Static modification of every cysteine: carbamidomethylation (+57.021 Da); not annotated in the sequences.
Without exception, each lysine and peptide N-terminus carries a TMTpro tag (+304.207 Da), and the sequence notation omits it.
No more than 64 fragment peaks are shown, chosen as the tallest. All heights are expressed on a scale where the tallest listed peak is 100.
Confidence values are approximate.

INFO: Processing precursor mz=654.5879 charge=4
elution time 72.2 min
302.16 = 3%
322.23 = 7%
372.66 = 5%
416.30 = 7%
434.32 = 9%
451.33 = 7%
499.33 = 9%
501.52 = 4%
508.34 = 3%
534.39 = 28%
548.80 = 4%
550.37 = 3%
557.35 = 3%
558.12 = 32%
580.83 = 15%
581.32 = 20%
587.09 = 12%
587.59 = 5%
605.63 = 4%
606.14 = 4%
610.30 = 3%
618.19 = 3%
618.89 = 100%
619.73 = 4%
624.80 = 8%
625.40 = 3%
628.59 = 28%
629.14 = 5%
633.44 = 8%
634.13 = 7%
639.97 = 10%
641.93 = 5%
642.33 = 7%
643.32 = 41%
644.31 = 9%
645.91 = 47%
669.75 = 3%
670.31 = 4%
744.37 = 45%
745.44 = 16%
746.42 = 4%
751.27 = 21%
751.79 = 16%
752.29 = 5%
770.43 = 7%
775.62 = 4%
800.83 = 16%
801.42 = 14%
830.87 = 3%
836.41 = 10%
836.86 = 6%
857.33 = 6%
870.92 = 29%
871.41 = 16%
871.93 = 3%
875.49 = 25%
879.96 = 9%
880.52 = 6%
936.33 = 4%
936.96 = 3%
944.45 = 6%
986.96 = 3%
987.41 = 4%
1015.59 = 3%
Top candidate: RVENAEYDGYVASITPEELR
Estimated confidence: 90%
Runners-up: none close
Chemical formula: C108[13C]7H180N28[15N]2O39; Monoisotopic mass: 2614.3200 Da; Mass error: +1.0 ppm; Share of listed intensity explained: 28%; Bond coverage: 6 of 19; Protein match: Pyruvate dehydrogenase E1 component alpha subunit (KY5_4133, A0A291QBR9); Protein positions: 47-66; Measured neutral mass: 2614.322 Da
Interpreted peaks: 558.12 = y10²⁺ | 625.40 = y5-H2O | 643.32 = y5 | 644.31 = y5 13C | 744.37 = y6 | 745.44 = y6 13C | 751.27 = b10²⁺ | 800.83 = b11²⁺ | 836.41 = b12²⁺ | 879.96 = b13²⁺ | 944.45 = y8 | 986.96 = b15²⁺ | 1015.59 = y9

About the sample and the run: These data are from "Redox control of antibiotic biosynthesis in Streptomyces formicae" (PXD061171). The sample was sourced from Streptomyces formicae. Conditions of this sample: material: whole-cell biomass; medium: SFM agar; time: 5 days growth. Enzyme: trypsin. The instrument in this experiment was Orbitrap Eclipse; ions were fragmented by CID. Fragments were measured at unit resolution, so match them within 0.5 m/z.